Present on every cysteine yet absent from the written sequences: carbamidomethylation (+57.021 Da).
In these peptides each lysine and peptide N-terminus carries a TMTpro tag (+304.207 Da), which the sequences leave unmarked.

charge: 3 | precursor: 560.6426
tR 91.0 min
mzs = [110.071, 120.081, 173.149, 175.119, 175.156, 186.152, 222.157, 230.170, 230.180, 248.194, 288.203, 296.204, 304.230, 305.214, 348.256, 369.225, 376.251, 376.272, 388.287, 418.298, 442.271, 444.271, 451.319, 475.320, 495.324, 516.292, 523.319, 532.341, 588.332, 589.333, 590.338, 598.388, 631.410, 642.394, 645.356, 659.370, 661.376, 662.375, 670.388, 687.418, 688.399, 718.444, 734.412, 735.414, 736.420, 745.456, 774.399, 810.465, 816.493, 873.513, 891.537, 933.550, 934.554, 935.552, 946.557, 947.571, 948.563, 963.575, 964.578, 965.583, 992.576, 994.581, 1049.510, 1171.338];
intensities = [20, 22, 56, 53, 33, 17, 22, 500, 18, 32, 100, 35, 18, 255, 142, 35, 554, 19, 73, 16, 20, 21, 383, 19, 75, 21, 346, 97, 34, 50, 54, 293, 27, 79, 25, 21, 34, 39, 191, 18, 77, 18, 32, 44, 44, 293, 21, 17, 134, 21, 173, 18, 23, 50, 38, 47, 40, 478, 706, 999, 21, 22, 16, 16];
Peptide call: LGGVSSTEELDIR
Estimated probability: 0.90
Elemental formula: C65[13C]7H123N17[15N]2O26; Precursor mass error: -0.1 ppm; Bond coverage: 9 of 12; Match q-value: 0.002; Order taken from the database: S6-T7, E9-D11
Explained peaks: 175.119 y1, 288.203 y2, 305.214 intact tag, 418.298 b1, 475.320 b2, 532.341 b3, 631.410 b4, 645.356 y5, 718.444 b5, 774.399 y6, 1049.510 y9

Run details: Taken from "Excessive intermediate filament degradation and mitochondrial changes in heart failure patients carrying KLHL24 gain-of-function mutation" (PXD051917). Biological source: Homo sapiens. Cleaved with trypsin. Mass spectrometer: Orbitrap Exploris 480. Fragmentation method: HCD.